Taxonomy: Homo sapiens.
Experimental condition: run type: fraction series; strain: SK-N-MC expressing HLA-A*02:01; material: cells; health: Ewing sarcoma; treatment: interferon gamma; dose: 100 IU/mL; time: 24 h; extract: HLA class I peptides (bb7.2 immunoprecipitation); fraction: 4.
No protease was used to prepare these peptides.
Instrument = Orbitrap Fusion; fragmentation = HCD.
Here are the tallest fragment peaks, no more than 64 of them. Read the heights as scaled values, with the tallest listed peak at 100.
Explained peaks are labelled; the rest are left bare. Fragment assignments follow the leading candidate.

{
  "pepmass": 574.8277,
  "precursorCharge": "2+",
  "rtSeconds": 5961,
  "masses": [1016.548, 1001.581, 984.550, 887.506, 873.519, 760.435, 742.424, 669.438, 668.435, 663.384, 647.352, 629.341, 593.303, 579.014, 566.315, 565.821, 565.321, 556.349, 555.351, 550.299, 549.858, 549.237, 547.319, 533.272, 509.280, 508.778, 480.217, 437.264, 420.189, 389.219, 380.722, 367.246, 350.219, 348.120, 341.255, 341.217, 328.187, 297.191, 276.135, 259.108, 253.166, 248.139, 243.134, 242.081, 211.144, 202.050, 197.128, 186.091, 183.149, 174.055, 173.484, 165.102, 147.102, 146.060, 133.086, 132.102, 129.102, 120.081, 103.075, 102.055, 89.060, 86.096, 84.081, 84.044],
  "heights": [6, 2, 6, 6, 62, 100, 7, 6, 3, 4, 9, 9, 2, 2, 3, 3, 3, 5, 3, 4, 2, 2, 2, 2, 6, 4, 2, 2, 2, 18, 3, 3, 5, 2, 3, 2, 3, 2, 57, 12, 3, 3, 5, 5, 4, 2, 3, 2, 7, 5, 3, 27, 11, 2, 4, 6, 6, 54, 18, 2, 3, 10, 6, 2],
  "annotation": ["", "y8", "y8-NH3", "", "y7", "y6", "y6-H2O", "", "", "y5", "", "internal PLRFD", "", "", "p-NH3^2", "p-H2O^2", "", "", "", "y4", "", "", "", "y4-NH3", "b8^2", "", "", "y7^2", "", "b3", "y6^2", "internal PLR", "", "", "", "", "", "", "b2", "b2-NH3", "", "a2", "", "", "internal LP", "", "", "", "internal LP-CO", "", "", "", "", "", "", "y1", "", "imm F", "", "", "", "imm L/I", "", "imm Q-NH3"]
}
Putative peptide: FQLPLRFDL (prob. 0.99)
Theoretical neutral mass: 1147.6390 Da
Mass error: +1.6 ppm
Bond coverage: 6 of 8
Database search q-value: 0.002
Protein match: Threonine--tRNA ligase, mitochondrial (TARS2, Q9BW92)
Position in protein: 561-569
Measured neutral mass: 1147.641 Da